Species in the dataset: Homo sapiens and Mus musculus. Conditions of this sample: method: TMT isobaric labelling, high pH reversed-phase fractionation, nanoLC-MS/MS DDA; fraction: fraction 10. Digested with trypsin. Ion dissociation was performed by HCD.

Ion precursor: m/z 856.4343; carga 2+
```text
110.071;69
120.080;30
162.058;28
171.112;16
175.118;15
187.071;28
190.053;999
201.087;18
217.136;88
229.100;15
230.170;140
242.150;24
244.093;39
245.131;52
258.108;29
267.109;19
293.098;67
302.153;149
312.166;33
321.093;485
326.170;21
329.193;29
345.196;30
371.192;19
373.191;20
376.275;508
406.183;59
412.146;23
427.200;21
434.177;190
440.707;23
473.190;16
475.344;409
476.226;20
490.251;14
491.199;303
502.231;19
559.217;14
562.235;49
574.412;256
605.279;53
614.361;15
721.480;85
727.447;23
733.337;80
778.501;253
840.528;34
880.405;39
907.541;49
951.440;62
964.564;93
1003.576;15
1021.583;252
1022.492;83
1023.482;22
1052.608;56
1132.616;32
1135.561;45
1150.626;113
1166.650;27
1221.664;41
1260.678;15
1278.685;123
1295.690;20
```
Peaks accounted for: 376.28 = y1 | 475.34 = y2 | 574.41 = y3 | 721.48 = y4 | 778.50 = y5 | 907.54 = y6 | 964.56 = y7 | 1021.58 = y8 | 1150.63 = y9 | 1221.66 = y10 | 1278.69 = y11 | 190.05 = b1 | 321.09 = b2 | 434.18 = b3 | 491.20 = b4 | 562.24 = b5 | 1003.58 = y8-H2O | 1132.62 = y9-H2O | 1260.68 = y11-H2O | 427.20 = b4-CH4SO | 473.19 = b4-H2O | 162.06 = a1 | 293.10 = a2 | 406.18 = a3 | 171.11 = LG internal | 187.07 = EG internal | 201.09 = AE internal | 217.14 = ML-CO internal | 242.15 = LGA internal | 244.09 = EGG internal | 245.13 = ML internal | 258.11 = GAE internal | 302.15 = MLG internal | 371.19 = LGAE internal | 373.19 = MLGA internal | 120.08 = immonium F | 230.17 = tag ion
Proposed peptide: (+42.01)-M(+15.99)MLGAEGGEGFVVK(+229.16)
ID confidence: 0.98
Alternatives: none
Modified residues: acetylation on the N-terminus, oxidation on M1 and a TMT 6/10/11-plex tag on K14 | Formula: C72[13C]4H123N16[15N]O23S2 | Backbone bonds with an ion: 13 of 13 | Protein: Heterogeneous nuclear ribonucleoprotein H (Hnrnph1, O35737) | Protein's organism: Mus musculus | Order not fixed by the main ion series: none
Probably co-isolated: (+229.16)-MEDQFAALHENPDIIIATPGR (3+), giving 175.12 = y1 | 329.19 = y3 | 490.25 = b2 | 605.28 = b3 | 614.36 = y6 | 727.45 = y7 | 733.34 = b4 | 840.53 = y8 | 880.41 = b5 | 951.44 = b6 | 1052.61 = y10 | 1135.56 = b8 | 1166.65 = y11 | 1295.69 = y12